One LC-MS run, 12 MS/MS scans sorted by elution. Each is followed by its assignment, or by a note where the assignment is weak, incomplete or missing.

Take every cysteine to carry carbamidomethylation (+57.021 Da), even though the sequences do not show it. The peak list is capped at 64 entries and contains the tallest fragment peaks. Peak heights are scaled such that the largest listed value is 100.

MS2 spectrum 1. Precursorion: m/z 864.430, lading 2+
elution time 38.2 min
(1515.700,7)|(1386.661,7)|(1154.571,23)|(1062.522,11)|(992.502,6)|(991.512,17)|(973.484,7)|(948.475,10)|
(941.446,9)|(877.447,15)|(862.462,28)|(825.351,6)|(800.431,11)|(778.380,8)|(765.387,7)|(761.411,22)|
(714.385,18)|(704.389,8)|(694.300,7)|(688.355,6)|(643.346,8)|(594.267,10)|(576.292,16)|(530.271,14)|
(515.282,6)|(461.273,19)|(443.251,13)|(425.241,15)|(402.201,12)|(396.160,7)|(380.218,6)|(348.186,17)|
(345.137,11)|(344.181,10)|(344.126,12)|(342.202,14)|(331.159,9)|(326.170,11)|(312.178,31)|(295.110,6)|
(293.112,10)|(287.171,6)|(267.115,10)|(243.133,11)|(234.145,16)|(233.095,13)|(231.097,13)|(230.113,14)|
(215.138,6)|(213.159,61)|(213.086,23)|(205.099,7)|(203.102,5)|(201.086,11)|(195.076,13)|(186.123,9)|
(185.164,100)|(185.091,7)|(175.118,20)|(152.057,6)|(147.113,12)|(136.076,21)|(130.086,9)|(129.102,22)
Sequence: VIETMYETGKDINSK
Confidence: 0.99
Modified residues: none
Theoretical neutral mass: 1726.8448 Da
Species: Proteus mirabilis
Residues the ladder does not order: V1-I2
Annotation:
(1515.700,7) (y13)|(1386.661,7) (y12)|(1154.571,23) (y10)|(1062.522,11) (?)|(992.502,6) (?)|(991.512,17) (y9)|(973.484,7) (y9-H2O)|(948.475,10) (?)|
(941.446,9) (?)|(877.447,15) (?)|(862.462,28) (y8)|(825.351,6) (?)|(800.431,11) (?)|(778.380,8) (?)|(765.387,7) (?)|(761.411,22) (y7)|
(714.385,18) (?)|(704.389,8) (y6)|(694.300,7) (?)|(688.355,6) (?)|(643.346,8) (?)|(594.267,10) (?)|(576.292,16) (y5)|(530.271,14) (?)|
(515.282,6) (?)|(461.273,19) (y4)|(443.251,13) (b4)|(425.241,15) (b4-H2O)|(402.201,12) (internal TGKD)|(396.160,7) (internal TMY)|(380.218,6) (?)|(348.186,17) (y3)|
(345.137,11) (?)|(344.181,10) (internal IET)|(344.126,12) (?)|(342.202,14) (b3)|(331.159,9) (y3-NH3)|(326.170,11) (internal IET-H2O)|(312.178,31) (?)|(295.110,6) (internal MY)|
(293.112,10) (internal YE)|(287.171,6) (internal TGK)|(267.115,10) (internal MY-CO)|(243.133,11) (internal IE)|(234.145,16) (y2)|(233.095,13) (internal TM)|(231.097,13) (internal ET)|(230.113,14) (?)|
(215.138,6) (internal IE-CO)|(213.159,61) (b2)|(213.086,23) (internal ET-H2O)|(205.099,7) (internal TM-CO)|(203.102,5) (internal ET-CO)|(201.086,11) (?)|(195.076,13) (?)|(186.123,9) (internal GK)|
(185.164,100) (a2)|(185.091,7) (?)|(175.118,20) (?)|(152.057,6) (?)|(147.113,12) (y1)|(136.076,21) (imm Y)|(130.086,9) (y1-NH3)|(129.102,22) (y1-H2O)

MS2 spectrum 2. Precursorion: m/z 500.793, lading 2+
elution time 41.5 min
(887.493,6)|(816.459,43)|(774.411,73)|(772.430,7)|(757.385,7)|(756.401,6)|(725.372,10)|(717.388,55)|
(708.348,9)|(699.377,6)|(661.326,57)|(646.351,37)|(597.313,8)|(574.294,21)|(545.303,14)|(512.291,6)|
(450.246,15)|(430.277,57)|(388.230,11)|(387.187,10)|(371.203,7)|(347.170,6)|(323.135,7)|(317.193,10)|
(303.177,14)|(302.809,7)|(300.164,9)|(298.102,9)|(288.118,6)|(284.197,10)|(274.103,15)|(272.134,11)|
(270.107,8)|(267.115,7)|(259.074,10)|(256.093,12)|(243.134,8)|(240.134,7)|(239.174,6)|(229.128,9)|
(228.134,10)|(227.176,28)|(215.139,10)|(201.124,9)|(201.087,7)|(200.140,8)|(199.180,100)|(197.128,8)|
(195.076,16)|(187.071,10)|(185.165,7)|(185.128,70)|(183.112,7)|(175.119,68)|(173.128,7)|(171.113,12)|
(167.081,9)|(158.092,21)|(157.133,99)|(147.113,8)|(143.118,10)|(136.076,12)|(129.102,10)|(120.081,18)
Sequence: ALVATDIAAR
Confidence: 0.99
Modified residues: none
Theoretical neutral mass: 999.5713 Da
Species: Proteus mirabilis
Residues the ladder does not order: A1-L2
Annotation:
(887.493,6) (?)|(816.459,43) (y8)|(774.411,73) (?)|(772.430,7) (?)|(757.385,7) (?)|(756.401,6) (?)|(725.372,10) (?)|(717.388,55) (y7)|
(708.348,9) (?)|(699.377,6) (y7-H2O)|(661.326,57) (?)|(646.351,37) (y6)|(597.313,8) (?)|(574.294,21) (?)|(545.303,14) (y5)|(512.291,6) (?)|
(450.246,15) (?)|(430.277,57) (y4)|(388.230,11) (?)|(387.187,10) (internal VATD)|(371.203,7) (?)|(347.170,6) (?)|(323.135,7) (?)|(317.193,10) (y3)|
(303.177,14) (?)|(302.809,7) (?)|(300.164,9) (y3-NH3)|(298.102,9) (?)|(288.118,6) (internal ATD)|(284.197,10) (b3)|(274.103,15) (?)|(272.134,11) (?)|
(270.107,8) (internal ATD-H2O)|(267.115,7) (?)|(259.074,10) (?)|(256.093,12) (?)|(243.134,8) (?)|(240.134,7) (?)|(239.174,6) (?)|(229.128,9) (y2-NH3)|
(228.134,10) (?)|(227.176,28) (?)|(215.139,10) (?)|(201.124,9) (?)|(201.087,7) (?)|(200.140,8) (?)|(199.180,100) (?)|(197.128,8) (?)|
(195.076,16) (?)|(187.071,10) (?)|(185.165,7) (?)|(185.128,70) (b2)|(183.112,7) (?)|(175.119,68) (y1)|(173.128,7) (?)|(171.113,12) (internal VA)|
(167.081,9) (?)|(158.092,21) (y1-NH3)|(157.133,99) (a2)|(147.113,8) (?)|(143.118,10) (internal VA-CO)|(136.076,12) (?)|(129.102,10) (?)|(120.081,18) (?)
Likely co-fragmented peptide: LILSGEVNR, 2+, precursor 500.79. Ions: b2 227.18, y3 388.23, y5 574.29, y6 661.33, y7 774.41, y8 887.49

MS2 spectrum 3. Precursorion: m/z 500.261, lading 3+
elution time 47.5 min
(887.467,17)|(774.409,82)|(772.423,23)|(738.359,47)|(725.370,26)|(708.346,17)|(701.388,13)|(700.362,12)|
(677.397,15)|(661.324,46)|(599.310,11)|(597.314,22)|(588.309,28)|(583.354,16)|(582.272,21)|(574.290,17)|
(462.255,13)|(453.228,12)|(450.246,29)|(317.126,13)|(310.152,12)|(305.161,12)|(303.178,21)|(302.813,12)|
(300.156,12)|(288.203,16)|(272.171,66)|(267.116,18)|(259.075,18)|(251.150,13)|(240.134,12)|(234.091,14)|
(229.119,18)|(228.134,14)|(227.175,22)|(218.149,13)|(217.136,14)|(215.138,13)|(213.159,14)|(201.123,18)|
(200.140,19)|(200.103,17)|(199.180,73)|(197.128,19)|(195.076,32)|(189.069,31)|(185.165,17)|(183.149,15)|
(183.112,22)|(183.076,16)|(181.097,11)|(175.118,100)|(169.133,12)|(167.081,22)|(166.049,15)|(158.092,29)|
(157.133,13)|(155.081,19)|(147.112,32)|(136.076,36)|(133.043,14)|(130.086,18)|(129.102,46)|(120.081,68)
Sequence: AQGMQVLATHLSDK
Confidence: 0.90
Modified residues: none
Theoretical neutral mass: 1497.7610 Da
Species: Proteus mirabilis
Residues the ladder does not order: A1-Q2, G3-A8, L11-D13
Annotation:
(887.467,17) (?)|(774.409,82) (?)|(772.423,23) (?)|(738.359,47) (?)|(725.370,26) (?)|(708.346,17) (?)|(701.388,13) (?)|(700.362,12) (y6)|
(677.397,15) (?)|(661.324,46) (?)|(599.310,11) (y5)|(597.314,22) (?)|(588.309,28) (?)|(583.354,16) (?)|(582.272,21) (?)|(574.290,17) (?)|
(462.255,13) (y4)|(453.228,12) (?)|(450.246,29) (?)|(317.126,13) (?)|(310.152,12) (?)|(305.161,12) (?)|(303.178,21) (?)|(302.813,12) (?)|
(300.156,12) (y5^2)|(288.203,16) (?)|(272.171,66) (?)|(267.116,18) (?)|(259.075,18) (?)|(251.150,13) (?)|(240.134,12) (?)|(234.091,14) (?)|
(229.119,18) (?)|(228.134,14) (?)|(227.175,22) (?)|(218.149,13) (?)|(217.136,14) (?)|(215.138,13) (?)|(213.159,14) (?)|(201.123,18) (?)|
(200.140,19) (?)|(200.103,17) (b2)|(199.180,73) (?)|(197.128,19) (?)|(195.076,32) (?)|(189.069,31) (?)|(185.165,17) (?)|(183.149,15) (?)|
(183.112,22) (?)|(183.076,16) (b2-NH3)|(181.097,11) (?)|(175.118,100) (?)|(169.133,12) (?)|(167.081,22) (?)|(166.049,15) (?)|(158.092,29) (?)|
(157.133,13) (?)|(155.081,19) (?)|(147.112,32) (y1)|(136.076,36) (?)|(133.043,14) (?)|(130.086,18) (y1-NH3)|(129.102,46) (y1-H2O)|(120.081,68) (?)
Likely co-fragmented peptide: QM[Oxidation]QFFGAR, 2+, precursor 500.74. Ions: y1 175.12, y3 303.18, y4 450.25, y5 597.31, y6 725.37

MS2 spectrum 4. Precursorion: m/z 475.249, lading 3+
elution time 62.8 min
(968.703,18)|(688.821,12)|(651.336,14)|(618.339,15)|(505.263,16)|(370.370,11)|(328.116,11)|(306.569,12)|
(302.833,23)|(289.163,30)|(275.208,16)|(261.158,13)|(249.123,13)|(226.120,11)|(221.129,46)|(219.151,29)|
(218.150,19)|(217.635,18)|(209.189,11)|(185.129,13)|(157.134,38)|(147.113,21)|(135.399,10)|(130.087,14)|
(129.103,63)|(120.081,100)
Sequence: TFDTELVLDDKK
Confidence: 0.90
Modified residues: none
Theoretical neutral mass: 1422.7242 Da
Species: Proteus mirabilis
Residues the ladder does not order: T1-F2, D3-V7
Annotation:
(968.703,18) (?)|(688.821,12) (?)|(651.336,14) (?)|(618.339,15) (y5)|(505.263,16) (y4)|(370.370,11) (?)|(328.116,11) (?)|(306.569,12) (?)|
(302.833,23) (?)|(289.163,30) (?)|(275.208,16) (y2)|(261.158,13) (?)|(249.123,13) (b2)|(226.120,11) (?)|(221.129,46) (a2)|(219.151,29) (?)|
(218.150,19) (?)|(217.635,18) (?)|(209.189,11) (?)|(185.129,13) (?)|(157.134,38) (?)|(147.113,21) (y1)|(135.399,10) (?)|(130.087,14) (y1-NH3)|
(129.103,63) (y1-H2O)|(120.081,100) (imm F)

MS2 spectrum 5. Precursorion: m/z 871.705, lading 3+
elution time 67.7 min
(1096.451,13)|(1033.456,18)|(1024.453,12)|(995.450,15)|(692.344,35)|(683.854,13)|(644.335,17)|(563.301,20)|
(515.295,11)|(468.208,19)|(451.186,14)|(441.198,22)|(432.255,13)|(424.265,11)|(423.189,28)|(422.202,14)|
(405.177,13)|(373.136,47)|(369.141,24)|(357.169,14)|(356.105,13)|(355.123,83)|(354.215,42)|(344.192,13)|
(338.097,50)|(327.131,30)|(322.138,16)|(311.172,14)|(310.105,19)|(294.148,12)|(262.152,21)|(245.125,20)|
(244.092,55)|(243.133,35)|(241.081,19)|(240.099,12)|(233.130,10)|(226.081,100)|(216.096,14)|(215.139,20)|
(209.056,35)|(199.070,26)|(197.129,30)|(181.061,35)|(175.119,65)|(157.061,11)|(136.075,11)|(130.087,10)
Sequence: ENELEEQVM[Oxidation]NDRDTSDEMAVSR
Confidence: 0.90
Modified residues: oxidation on M9
Theoretical neutral mass: 2612.0966 Da
Species: Proteus mirabilis
Residues the ladder does not order: E1-N2, L4-D13, T14-D16, A19-V20
Annotation:
(1096.451,13) (?)|(1033.456,18) (?)|(1024.453,12) (?)|(995.450,15) (y9)|(692.344,35) (y6)|(683.854,13) (?)|(644.335,17) (?)|(563.301,20) (y5)|
(515.295,11) (?)|(468.208,19) (b4-H2O)|(451.186,14) (?)|(441.198,22) (?)|(432.255,13) (y4)|(424.265,11) (?)|(423.189,28) (?)|(422.202,14) (?)|
(405.177,13) (?)|(373.136,47) (b3)|(369.141,24) (?)|(357.169,14) (?)|(356.105,13) (b3-NH3)|(355.123,83) (b3-H2O)|(354.215,42) (?)|(344.192,13) (y3-NH3)|
(338.097,50) (?)|(327.131,30) (?)|(322.138,16) (?)|(311.172,14) (?)|(310.105,19) (?)|(294.148,12) (?)|(262.152,21) (y2)|(245.125,20) (y2-NH3)|
(244.092,55) (b2)|(243.133,35) (internal EL)|(241.081,19) (?)|(240.099,12) (?)|(233.130,10) (?)|(226.081,100) (b2-H2O)|(216.096,14) (a2)|(215.139,20) (internal EL-CO)|
(209.056,35) (?)|(199.070,26) (?)|(197.129,30) (?)|(181.061,35) (?)|(175.119,65) (y1)|(157.061,11) (?)|(136.075,11) (?)|(130.087,10) (?)

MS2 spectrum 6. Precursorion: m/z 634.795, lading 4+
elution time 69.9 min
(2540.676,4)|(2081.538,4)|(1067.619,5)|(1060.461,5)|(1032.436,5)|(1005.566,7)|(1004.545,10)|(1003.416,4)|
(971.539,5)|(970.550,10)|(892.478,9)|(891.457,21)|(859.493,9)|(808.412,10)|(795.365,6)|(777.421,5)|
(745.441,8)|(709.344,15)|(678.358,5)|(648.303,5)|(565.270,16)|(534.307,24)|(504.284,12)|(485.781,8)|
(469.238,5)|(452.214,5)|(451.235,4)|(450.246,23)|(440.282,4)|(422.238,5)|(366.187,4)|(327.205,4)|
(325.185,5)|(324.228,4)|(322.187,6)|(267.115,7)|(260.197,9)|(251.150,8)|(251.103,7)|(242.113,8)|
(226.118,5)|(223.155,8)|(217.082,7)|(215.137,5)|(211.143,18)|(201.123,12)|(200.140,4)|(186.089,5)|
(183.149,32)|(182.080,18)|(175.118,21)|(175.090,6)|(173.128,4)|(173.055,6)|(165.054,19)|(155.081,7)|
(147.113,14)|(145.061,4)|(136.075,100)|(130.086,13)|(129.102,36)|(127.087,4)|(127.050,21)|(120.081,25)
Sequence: GDYGGYRDESGTHHLNVLDFQR
Confidence: 0.90
Modified residues: none
Theoretical neutral mass: 2535.1527 Da
Species: Proteus mirabilis
Residues the ladder does not order: G1-D2, Y3-H14, F20-Q21
Annotation:
(2540.676,4) (?)|(2081.538,4) (?)|(1067.619,5) (?)|(1060.461,5) (?)|(1032.436,5) (?)|(1005.566,7) (?)|(1004.545,10) (y8)|(1003.416,4) (?)|
(971.539,5) (?)|(970.550,10) (?)|(892.478,9) (?)|(891.457,21) (y7)|(859.493,9) (?)|(808.412,10) (?)|(795.365,6) (?)|(777.421,5) (y6)|
(745.441,8) (?)|(709.344,15) (?)|(678.358,5) (y5)|(648.303,5) (?)|(565.270,16) (y4)|(534.307,24) (?)|(504.284,12) (?)|(485.781,8) (?)|
(469.238,5) (?)|(452.214,5) (?)|(451.235,4) (?)|(450.246,23) (y3)|(440.282,4) (internal LNVL)|(422.238,5) (?)|(366.187,4) (?)|(327.205,4) (?)|
(325.185,5) (?)|(324.228,4) (?)|(322.187,6) (?)|(267.115,7) (?)|(260.197,9) (?)|(251.150,8) (?)|(251.103,7) (?)|(242.113,8) (?)|
(226.118,5) (?)|(223.155,8) (?)|(217.082,7) (?)|(215.137,5) (?)|(211.143,18) (?)|(201.123,12) (?)|(200.140,4) (?)|(186.089,5) (?)|
(183.149,32) (?)|(182.080,18) (?)|(175.118,21) (y1)|(175.090,6) (?)|(173.128,4) (?)|(173.055,6) (b2)|(165.054,19) (?)|(155.081,7) (?)|
(147.113,14) (?)|(145.061,4) (a2)|(136.075,100) (imm Y)|(130.086,13) (?)|(129.102,36) (?)|(127.087,4) (?)|(127.050,21) (?)|(120.081,25) (imm F)

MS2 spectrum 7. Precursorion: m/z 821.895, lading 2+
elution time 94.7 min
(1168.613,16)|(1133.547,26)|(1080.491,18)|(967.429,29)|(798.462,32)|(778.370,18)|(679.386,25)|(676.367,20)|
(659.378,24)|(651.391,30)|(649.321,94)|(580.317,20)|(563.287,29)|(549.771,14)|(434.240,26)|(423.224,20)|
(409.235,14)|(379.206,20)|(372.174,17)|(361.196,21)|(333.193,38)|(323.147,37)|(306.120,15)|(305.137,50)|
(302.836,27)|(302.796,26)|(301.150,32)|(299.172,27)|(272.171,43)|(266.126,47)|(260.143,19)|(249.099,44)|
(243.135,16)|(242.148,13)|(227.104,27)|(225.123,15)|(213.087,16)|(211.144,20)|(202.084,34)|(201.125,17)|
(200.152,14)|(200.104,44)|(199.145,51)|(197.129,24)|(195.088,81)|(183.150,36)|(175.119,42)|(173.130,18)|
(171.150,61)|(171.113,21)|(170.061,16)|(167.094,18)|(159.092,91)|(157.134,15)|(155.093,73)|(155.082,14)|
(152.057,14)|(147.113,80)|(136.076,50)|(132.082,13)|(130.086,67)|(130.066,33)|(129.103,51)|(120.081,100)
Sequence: HGQWESIEIETWK
Confidence: 0.99
Modified residues: none
Theoretical neutral mass: 1641.7787 Da
Species: Proteus mirabilis
Residues the ladder does not order: H1-G2, W4-E8
Annotation:
(1168.613,16) (?)|(1133.547,26) (?)|(1080.491,18) (?)|(967.429,29) (b8)|(798.462,32) (?)|(778.370,18) (?)|(679.386,25) (?)|(676.367,20) (y5)|
(659.378,24) (?)|(651.391,30) (?)|(649.321,94) (?)|(580.317,20) (?)|(563.287,29) (y4)|(549.771,14) (?)|(434.240,26) (y3)|(423.224,20) (?)|
(409.235,14) (?)|(379.206,20) (?)|(372.174,17) (internal EIE)|(361.196,21) (?)|(333.193,38) (y2)|(323.147,37) (b3)|(306.120,15) (b3-NH3)|(305.137,50) (b3-H2O)|
(302.836,27) (?)|(302.796,26) (?)|(301.150,32) (?)|(299.172,27) (?)|(272.171,43) (?)|(266.126,47) (?)|(260.143,19) (?)|(249.099,44) (?)|
(243.135,16) (?)|(242.148,13) (?)|(227.104,27) (?)|(225.123,15) (?)|(213.087,16) (?)|(211.144,20) (?)|(202.084,34) (?)|(201.125,17) (?)|
(200.152,14) (?)|(200.104,44) (?)|(199.145,51) (?)|(197.129,24) (?)|(195.088,81) (b2)|(183.150,36) (?)|(175.119,42) (?)|(173.130,18) (?)|
(171.150,61) (?)|(171.113,21) (?)|(170.061,16) (?)|(167.094,18) (a2)|(159.092,91) (imm W)|(157.134,15) (?)|(155.093,73) (?)|(155.082,14) (?)|
(152.057,14) (?)|(147.113,80) (y1)|(136.076,50) (?)|(132.082,13) (?)|(130.086,67) (y1-NH3)|(130.066,33) (?)|(129.103,51) (y1-H2O)|(120.081,100) (?)

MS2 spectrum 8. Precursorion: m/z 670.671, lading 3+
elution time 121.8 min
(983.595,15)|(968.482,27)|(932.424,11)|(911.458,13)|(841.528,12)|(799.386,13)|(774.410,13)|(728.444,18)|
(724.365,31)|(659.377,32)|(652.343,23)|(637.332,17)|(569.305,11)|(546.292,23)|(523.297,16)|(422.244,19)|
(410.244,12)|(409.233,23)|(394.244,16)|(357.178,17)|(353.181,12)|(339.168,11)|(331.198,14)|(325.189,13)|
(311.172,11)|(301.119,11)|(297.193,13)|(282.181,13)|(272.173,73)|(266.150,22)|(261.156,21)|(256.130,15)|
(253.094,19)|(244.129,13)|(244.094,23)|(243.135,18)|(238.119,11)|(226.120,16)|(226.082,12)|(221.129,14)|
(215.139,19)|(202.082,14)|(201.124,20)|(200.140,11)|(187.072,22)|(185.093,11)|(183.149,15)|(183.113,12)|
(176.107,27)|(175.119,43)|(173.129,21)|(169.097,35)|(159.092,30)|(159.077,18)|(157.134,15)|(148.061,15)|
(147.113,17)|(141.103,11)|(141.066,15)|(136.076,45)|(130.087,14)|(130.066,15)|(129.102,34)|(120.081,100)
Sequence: ADNFSPALQGATLSNYVNK
Confidence: 0.90
Modified residues: none
Theoretical neutral mass: 2008.9854 Da
Species: Proteus mirabilis
Residues the ladder does not order: A1-D2, F4-L13, N15-V17
Annotation:
(983.595,15) (?)|(968.482,27) (?)|(932.424,11) (?)|(911.458,13) (?)|(841.528,12) (?)|(799.386,13) (?)|(774.410,13) (?)|(728.444,18) (?)|
(724.365,31) (y6)|(659.377,32) (?)|(652.343,23) (?)|(637.332,17) (y5)|(569.305,11) (?)|(546.292,23) (?)|(523.297,16) (?)|(422.244,19) (?)|
(410.244,12) (internal PALQ)|(409.233,23) (?)|(394.244,16) (?)|(357.178,17) (?)|(353.181,12) (?)|(339.168,11) (?)|(331.198,14) (?)|(325.189,13) (?)|
(311.172,11) (?)|(301.119,11) (b3)|(297.193,13) (?)|(282.181,13) (internal PAL)|(272.173,73) (?)|(266.150,22) (?)|(261.156,21) (y2)|(256.130,15) (internal SPA)|
(253.094,19) (?)|(244.129,13) (y2-NH3)|(244.094,23) (?)|(243.135,18) (?)|(238.119,11) (internal SPA-H2O)|(226.120,16) (?)|(226.082,12) (?)|(221.129,14) (?)|
(215.139,19) (?)|(202.082,14) (?)|(201.124,20) (?)|(200.140,11) (?)|(187.072,22) (b2)|(185.093,11) (?)|(183.149,15) (?)|(183.113,12) (?)|
(176.107,27) (?)|(175.119,43) (?)|(173.129,21) (?)|(169.097,35) (?)|(159.092,30) (?)|(159.077,18) (a2)|(157.134,15) (?)|(148.061,15) (?)|
(147.113,17) (y1)|(141.103,11) (?)|(141.066,15) (?)|(136.076,45) (imm Y)|(130.087,14) (y1-NH3)|(130.066,15) (?)|(129.102,34) (y1-H2O)|(120.081,100) (imm F)

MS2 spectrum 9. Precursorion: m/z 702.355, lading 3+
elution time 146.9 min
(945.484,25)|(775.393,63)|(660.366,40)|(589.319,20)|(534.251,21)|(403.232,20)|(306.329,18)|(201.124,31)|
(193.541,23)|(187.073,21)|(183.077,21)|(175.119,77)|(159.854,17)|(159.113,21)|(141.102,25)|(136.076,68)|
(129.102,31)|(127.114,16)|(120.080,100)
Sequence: LSGEALQGAEGFGIDASVLDR
Confidence: 0.90
Modified residues: none
Theoretical neutral mass: 2104.0437 Da
Species: Proteus mirabilis
Residues the ladder does not order: L1-S2, G3-F12, G13-I14, S17-V18, L19-D20
Annotation:
(945.484,25) (y9)|(775.393,63) (y7)|(660.366,40) (y6)|(589.319,20) (y5)|(534.251,21) (?)|(403.232,20) (y3)|(306.329,18) (?)|(201.124,31) (b2)|
(193.541,23) (?)|(187.073,21) (internal GE)|(183.077,21) (?)|(175.119,77) (y1)|(159.854,17) (?)|(159.113,21) (?)|(141.102,25) (?)|(136.076,68) (?)|
(129.102,31) (?)|(127.114,16) (?)|(120.080,100) (imm F)

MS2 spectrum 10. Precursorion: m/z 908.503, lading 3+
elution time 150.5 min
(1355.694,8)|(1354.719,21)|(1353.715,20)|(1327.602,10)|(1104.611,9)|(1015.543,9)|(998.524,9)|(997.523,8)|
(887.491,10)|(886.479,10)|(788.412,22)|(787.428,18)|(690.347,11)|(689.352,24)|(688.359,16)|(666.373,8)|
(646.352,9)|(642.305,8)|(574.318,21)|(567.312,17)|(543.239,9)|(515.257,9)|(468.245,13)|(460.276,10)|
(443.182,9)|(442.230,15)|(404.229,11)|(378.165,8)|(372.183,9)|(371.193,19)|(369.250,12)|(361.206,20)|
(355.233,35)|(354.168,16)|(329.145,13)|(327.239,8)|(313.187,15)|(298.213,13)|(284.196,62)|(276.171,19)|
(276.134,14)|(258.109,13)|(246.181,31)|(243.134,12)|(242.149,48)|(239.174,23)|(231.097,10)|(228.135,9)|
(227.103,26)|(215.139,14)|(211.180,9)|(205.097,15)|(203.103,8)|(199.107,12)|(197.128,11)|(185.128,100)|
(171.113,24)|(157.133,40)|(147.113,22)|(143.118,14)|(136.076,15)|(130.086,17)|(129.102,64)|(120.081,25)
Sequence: LAVALQEIEFKQPEIQVVNNVDVK
Confidence: 0.90
Modified residues: none
Theoretical neutral mass: 2722.4905 Da
Species: Proteus mirabilis
Residues the ladder does not order: L1-A2, L5-V17
Annotation:
(1355.694,8) (?)|(1354.719,21) (?)|(1353.715,20) (?)|(1327.602,10) (?)|(1104.611,9) (?)|(1015.543,9) (?)|(998.524,9) (y9-NH3 isotope)|(997.523,8) (y9-NH3)|
(887.491,10) (?)|(886.479,10) (?)|(788.412,22) (?)|(787.428,18) (y7)|(690.347,11) (?)|(689.352,24) (?)|(688.359,16) (y6)|(666.373,8) (?)|
(646.352,9) (?)|(642.305,8) (?)|(574.318,21) (y5)|(567.312,17) (internal PEIQV)|(543.239,9) (?)|(515.257,9) (?)|(468.245,13) (internal QPEI)|(460.276,10) (y4)|
(443.182,9) (?)|(442.230,15) (internal ALQE)|(404.229,11) (internal FKQ)|(378.165,8) (?)|(372.183,9) (?)|(371.193,19) (internal LQE)|(369.250,12) (?)|(361.206,20) (y3)|
(355.233,35) (b4)|(354.168,16) (?)|(329.145,13) (internal NVD)|(327.239,8) (a4)|(313.187,15) (internal ALQ)|(298.213,13) (?)|(284.196,62) (b3)|(276.171,19) (?)|
(276.134,14) (?)|(258.109,13) (?)|(246.181,31) (y2)|(243.134,12) (?)|(242.149,48) (internal AVA)|(239.174,23) (?)|(231.097,10) (?)|(228.135,9) (?)|
(227.103,26) (?)|(215.139,14) (?)|(211.180,9) (?)|(205.097,15) (?)|(203.103,8) (?)|(199.107,12) (?)|(197.128,11) (?)|(185.128,100) (b2)|
(171.113,24) (?)|(157.133,40) (a2)|(147.113,22) (y1)|(143.118,14) (?)|(136.076,15) (?)|(130.086,17) (y1-NH3)|(129.102,64) (y1-H2O)|(120.081,25) (imm F)

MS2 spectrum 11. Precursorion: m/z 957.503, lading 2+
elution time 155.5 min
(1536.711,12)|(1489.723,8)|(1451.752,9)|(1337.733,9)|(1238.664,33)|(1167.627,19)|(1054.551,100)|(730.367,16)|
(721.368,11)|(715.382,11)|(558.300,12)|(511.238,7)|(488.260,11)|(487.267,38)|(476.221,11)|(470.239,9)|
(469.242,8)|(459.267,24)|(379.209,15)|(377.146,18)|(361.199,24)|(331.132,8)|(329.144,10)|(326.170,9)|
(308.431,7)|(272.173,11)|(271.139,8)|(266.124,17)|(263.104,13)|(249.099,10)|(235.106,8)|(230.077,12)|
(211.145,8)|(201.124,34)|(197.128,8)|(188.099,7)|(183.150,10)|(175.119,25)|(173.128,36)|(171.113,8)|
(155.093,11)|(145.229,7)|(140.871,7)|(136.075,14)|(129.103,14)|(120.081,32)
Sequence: TVFDNVALPLELDNTPR
Confidence: 0.99
Modified residues: none
Theoretical neutral mass: 1912.9894 Da
Species: Proteus mirabilis
Residues the ladder does not order: T1-V2, F3-N5, P9-E11, L12-D13, N14-T15
Annotation:
(1536.711,12) (?)|(1489.723,8) (?)|(1451.752,9) (?)|(1337.733,9) (y12)|(1238.664,33) (y11)|(1167.627,19) (y10)|(1054.551,100) (y9)|(730.367,16) (?)|
(721.368,11) (?)|(715.382,11) (y6)|(558.300,12) (?)|(511.238,7) (?)|(488.260,11) (?)|(487.267,38) (y4)|(476.221,11) (?)|(470.239,9) (y4-NH3)|
(469.242,8) (?)|(459.267,24) (?)|(379.209,15) (?)|(377.146,18) (internal FDN)|(361.199,24) (?)|(331.132,8) (?)|(329.144,10) (internal DNV)|(326.170,9) (?)|
(308.431,7) (?)|(272.173,11) (y2)|(271.139,8) (?)|(266.124,17) (?)|(263.104,13) (internal FD)|(249.099,10) (?)|(235.106,8) (internal FD-CO)|(230.077,12) (internal DN)|
(211.145,8) (internal LP)|(201.124,34) (b2)|(197.128,8) (?)|(188.099,7) (?)|(183.150,10) (internal LP-CO)|(175.119,25) (y1)|(173.128,36) (a2)|(171.113,8) (internal VA)|
(155.093,11) (?)|(145.229,7) (?)|(140.871,7) (?)|(136.075,14) (?)|(129.103,14) (?)|(120.081,32) (imm F)

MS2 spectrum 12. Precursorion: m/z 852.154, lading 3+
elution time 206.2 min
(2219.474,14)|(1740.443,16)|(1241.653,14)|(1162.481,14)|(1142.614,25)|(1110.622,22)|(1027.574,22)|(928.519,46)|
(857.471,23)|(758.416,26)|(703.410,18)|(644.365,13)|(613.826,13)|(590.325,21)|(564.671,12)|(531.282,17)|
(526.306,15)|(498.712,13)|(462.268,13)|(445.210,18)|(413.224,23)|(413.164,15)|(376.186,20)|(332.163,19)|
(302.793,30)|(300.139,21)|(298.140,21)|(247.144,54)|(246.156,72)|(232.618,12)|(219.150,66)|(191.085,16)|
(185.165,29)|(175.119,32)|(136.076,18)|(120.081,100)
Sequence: VLSMLPAMLLYLVFFLLQSSLR
Confidence: 0.60
Annotation:
(2219.474,14) (?)|(1740.443,16) (?)|(1241.653,14) (?)|(1162.481,14) (?)|(1142.614,25) (?)|(1110.622,22) (y9)|(1027.574,22) (?)|(928.519,46) (?)|
(857.471,23) (?)|(758.416,26) (?)|(703.410,18) (y6)|(644.365,13) (?)|(613.826,13) (?)|(590.325,21) (y5)|(564.671,12) (?)|(531.282,17) (?)|
(526.306,15) (b5-H2O)|(498.712,13) (?)|(462.268,13) (y4)|(445.210,18) (?)|(413.224,23) (b4-H2O)|(413.164,15) (?)|(376.186,20) (?)|(332.163,19) (internal LSM)|
(302.793,30) (?)|(300.139,21) (internal PAM)|(298.140,21) (?)|(247.144,54) (?)|(246.156,72) (?)|(232.618,12) (?)|(219.150,66) (?)|(191.085,16) (?)|
(185.165,29) (a2)|(175.119,32) (y1)|(136.076,18) (imm Y)|(120.081,100) (imm F)
Likely co-fragmented peptide: FVESVDVAVNLGIDAR, 2+, precursor 852.45. Ions: y2 246.16, b2 247.14, b3 376.19, y7 758.42, y9 928.52, y11 1142.61

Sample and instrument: Species listed for the study: Candida albicans and Proteus mirabilis HI4320. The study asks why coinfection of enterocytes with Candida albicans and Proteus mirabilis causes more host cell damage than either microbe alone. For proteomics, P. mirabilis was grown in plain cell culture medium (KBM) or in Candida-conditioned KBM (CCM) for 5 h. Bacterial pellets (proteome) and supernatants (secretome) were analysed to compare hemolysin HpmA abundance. The sample: strain: HI4320; medium: KBM cell culture medium; treatment: none (unconditioned medium); time: 5 h. The digesting enzyme was trypsin. Source instrument: Q Exactive HF.